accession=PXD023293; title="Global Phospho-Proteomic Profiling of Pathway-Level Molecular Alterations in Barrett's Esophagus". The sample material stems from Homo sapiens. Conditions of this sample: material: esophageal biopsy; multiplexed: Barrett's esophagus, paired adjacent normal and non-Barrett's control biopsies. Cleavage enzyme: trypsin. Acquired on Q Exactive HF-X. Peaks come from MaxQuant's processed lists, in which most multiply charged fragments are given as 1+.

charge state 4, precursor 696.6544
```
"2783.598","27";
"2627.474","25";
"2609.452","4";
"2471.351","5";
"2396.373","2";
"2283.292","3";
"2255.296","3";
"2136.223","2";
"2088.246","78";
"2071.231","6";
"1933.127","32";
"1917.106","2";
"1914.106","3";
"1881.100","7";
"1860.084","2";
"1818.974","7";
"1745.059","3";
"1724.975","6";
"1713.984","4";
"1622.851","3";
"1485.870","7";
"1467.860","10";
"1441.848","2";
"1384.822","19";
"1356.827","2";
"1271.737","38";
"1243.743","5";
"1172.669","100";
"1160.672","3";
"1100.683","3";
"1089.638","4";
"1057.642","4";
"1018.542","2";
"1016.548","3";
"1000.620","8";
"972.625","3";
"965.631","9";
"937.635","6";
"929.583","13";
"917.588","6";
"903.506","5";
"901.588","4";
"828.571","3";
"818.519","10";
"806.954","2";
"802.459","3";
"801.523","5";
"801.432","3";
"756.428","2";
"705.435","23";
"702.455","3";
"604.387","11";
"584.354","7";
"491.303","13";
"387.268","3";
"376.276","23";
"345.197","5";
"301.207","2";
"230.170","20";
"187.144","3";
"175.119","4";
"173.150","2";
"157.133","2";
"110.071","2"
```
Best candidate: (tmt)-ALGK(tmt)HPVSC(cam)K(tmt)DTPGFIVNR (high, 90%)
Mass error: +0.0 ppm
Share of listed intensity explained: 17%
Backbone bonds with an ion: 10 of 18
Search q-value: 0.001
Organism: Homo sapiens
Order taken from the database: L2-K4, P6-V7, S8-D11, P13-G14, V17-N18
Ion assignments: 110.071 is imm(H), 175.119 is y(1)+, 230.170 is cleaved tag, 301.207 is b(1)+, 802.459 is y(7)+, 828.571 is b(4)+, 903.506 is y(8)+, 937.635 is a(5)+, 965.631 is b(5)+, 1622.851 is y(12)+, 1818.974 is y(14)+, 1881.100 is b(11)+, 2136.223 is b(14)+, 2255.296 is a(15)+, 2283.292 is b(15)+, 2396.373 is b(16)+, 2783.598 is precursor+